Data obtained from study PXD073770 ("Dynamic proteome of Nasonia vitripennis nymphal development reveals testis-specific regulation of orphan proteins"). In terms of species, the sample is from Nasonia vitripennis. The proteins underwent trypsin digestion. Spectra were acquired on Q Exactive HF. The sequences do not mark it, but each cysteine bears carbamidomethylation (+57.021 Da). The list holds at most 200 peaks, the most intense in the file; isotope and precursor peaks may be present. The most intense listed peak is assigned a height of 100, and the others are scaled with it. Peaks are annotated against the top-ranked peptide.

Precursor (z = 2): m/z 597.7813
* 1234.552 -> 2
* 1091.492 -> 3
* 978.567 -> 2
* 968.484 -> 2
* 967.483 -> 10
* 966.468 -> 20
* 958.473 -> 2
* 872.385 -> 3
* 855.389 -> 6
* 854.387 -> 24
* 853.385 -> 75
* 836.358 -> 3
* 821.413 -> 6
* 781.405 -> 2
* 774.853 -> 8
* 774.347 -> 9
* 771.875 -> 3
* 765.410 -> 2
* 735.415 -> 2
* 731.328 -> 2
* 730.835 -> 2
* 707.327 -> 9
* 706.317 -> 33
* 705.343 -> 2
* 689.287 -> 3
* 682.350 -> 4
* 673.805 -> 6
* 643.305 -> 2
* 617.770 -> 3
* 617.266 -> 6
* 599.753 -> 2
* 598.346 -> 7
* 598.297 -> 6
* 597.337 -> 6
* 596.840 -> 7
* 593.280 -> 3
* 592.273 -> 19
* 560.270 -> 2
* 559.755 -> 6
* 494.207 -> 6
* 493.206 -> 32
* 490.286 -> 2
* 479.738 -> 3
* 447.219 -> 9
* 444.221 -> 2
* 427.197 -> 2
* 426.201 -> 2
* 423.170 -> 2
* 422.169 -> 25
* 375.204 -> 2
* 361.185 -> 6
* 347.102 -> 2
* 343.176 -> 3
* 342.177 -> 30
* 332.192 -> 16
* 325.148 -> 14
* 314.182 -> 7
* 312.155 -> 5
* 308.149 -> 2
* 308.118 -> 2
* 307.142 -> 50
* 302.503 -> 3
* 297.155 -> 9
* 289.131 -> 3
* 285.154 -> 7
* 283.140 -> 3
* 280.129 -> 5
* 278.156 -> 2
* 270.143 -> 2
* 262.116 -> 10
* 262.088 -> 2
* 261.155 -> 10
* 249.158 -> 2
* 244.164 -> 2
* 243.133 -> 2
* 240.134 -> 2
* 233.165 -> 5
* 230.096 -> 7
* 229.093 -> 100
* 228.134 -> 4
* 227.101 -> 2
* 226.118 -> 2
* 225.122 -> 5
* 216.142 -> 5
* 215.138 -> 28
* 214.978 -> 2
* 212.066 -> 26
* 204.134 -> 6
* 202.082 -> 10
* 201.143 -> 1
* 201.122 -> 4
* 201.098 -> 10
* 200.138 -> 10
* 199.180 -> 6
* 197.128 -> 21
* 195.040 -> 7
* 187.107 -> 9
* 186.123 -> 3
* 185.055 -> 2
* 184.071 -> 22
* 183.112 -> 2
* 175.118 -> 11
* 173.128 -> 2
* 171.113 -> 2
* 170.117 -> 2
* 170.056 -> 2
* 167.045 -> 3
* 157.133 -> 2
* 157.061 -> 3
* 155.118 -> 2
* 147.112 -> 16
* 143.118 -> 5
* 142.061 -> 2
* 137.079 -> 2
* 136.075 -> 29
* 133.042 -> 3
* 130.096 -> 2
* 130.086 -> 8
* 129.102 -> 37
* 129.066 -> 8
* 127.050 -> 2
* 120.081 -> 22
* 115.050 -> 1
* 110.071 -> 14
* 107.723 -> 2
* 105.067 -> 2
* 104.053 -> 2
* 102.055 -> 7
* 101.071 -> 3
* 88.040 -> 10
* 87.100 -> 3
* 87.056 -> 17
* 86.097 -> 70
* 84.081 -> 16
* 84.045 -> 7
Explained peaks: 147.112 = y1 +K, 307.142 = y2 +C, 422.169 = y3 +D, 493.206 = y4 +A, 592.273 = y5 +V, 706.317 = y6 +N, 853.385 = y7 +F, 427.197 = y7++, 966.468 = y8 +I, 229.093 = b2 +NN, 342.177 = b3 +I, 129.102 = y1-H2O, 130.086 = y1-NH3, 289.131 = y2-H2O, 689.287 = y6-NH3, 836.358 = y7-NH3, 212.066 = b2-NH3, 325.148 = b3-NH3, 87.056 = a1, 201.098 = a2, 314.182 = a3, 143.118 = VA-CO internal, 171.113 = VA internal, 200.138 = NI-CO internal, 228.134 = NI internal, 262.116 = FN internal, 285.154 = NVA internal, 347.102 = ADC internal, 361.185 = FNV internal, 375.204 = NIF internal, 84.081 = immonium K-NH3, 86.097 = immonium L/I, 88.040 = immonium D, 120.081 = immonium F, 133.042 = immonium C(cam), 87.100 = immonium L/I iso1, 201.143 = NI-CO internal iso1, 230.096 = b2 iso1, 308.149 = y2 iso1, 423.170 = y3 iso1, 494.207 = y4 iso1, 593.280 = y5 iso1, 854.387 = y7 iso1, 855.389 = y7 iso2
Call: NNIFNVADCK
Probability correct: 0.99
Next best: none close
Cleavages seen: 8 of 9; Protein: Eukaryotic translation initiation factor 3 subunit B (A0A7M7GFP2); Organism: Nasonia vitripennis; Observed mass: 1193.548 Da; Order taken from the database: none